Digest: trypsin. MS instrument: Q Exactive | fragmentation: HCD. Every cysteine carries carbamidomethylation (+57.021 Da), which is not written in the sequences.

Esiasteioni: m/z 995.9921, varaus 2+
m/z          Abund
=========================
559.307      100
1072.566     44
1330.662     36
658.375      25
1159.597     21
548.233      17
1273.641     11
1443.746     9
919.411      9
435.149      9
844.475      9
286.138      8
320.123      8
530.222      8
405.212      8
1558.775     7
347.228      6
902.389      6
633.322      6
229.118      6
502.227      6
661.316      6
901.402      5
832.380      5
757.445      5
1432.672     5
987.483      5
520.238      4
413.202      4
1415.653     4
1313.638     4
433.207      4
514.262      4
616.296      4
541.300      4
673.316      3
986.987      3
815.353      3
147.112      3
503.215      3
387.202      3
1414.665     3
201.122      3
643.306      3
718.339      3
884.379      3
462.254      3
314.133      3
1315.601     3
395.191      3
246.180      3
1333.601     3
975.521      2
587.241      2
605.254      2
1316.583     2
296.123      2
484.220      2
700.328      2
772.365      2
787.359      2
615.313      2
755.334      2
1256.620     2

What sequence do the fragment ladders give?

The precursor appears at m/z 995.9921 with charge 2+; its neutral mass is 1989.970 Da.

y series, reading in from the C-terminus, initial value water plus a proton (19.018):
y1 147.112: +128.094 = K
y2 246.180: +99.068 = V
y3 347.228: +101.048 = T
y4 462.254: +115.026 = D
y5 559.307: +97.053 = P
y6 658.375: +99.068 = V
y7 757.445: +99.070 = V
y8 844.475: +87.030 = S
y9 975.521: +131.046 = M
y10 1072.566: +97.045 = P
y11 1159.597: +87.031 = S
y12 1273.641: +114.044 = N
y13 1330.662: +57.021 = G
y14 1443.746: +113.084 = L/I
y15 1558.775: +115.029 = D
From the final y ion to the whole peptide (MH+): 432.20 = an unread stretch

Take a proton (1.007) as the start and read the b series from the N-terminus:
b2 229.118: +228.111 = a mass that would fit D + L/I, or E + V, or M + P
b3 286.138: +57.020 = G
b4 433.207: +147.069 = F
b5 548.233: +115.026 = D
b6 661.316: +113.083 = L/I
b7 718.339: +57.023 = G
b8 832.380: +114.041 = N
b9 919.411: +87.031 = S
b? 1333.601: +414.190 = an unread stretch
b? 1432.672: +99.071 = V

Sequence with mass gaps: (228.111 Da)GFDLGNSPMSVVPDTVK. L is written for L/I.

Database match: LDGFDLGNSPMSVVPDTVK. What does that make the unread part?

228.111 Da is LD, whose residues add up to 228.111.
Peptide mass: 1989.972 Da (calculated).

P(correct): 99%
Peaks accounted for: y(1) (147.112), a(2) (201.122), b(2) (229.118), y(2) (246.180), b(3) (286.138), int. PDT-H2O (296.123), int. PDT (314.133), int. DGF (320.123), y(3) (347.228), a(4) (405.212), int. VPDT (413.202), b(4) (433.207), int. DGFD (435.149), y(4) (462.254), a(5) (520.238), b(5)-H2O (530.222), y(5)-H2O (541.300), b(5) (548.233), y(5) (559.307), a(6) (633.322), b(6)-H2O (643.306), y(6) (658.375), b(6) (661.316), b(7)-H2O (700.328), b(7) (718.339), y(7) (757.445), b(8)-NH3 (815.353), b(8) (832.380), y(8) (844.475), b(9)-H2O (901.402), b(9)-NH3 (902.389), b(9) (919.411), y(9) (975.521), prec-H2O^2 (986.987), prec-NH3^2 (987.483), y(10) (1072.566), y(11) (1159.597), y(12)-NH3 (1256.620), y(12) (1273.641), y(13)-NH3 (1313.638), b(13)-H2O (1315.601), b(13)-NH3 (1316.583), y(13) (1330.662), b(13) (1333.601), b(14)-H2O (1414.665), b(14)-NH3 (1415.653), b(14) (1432.672), y(14) (1443.746), y(15) (1558.775)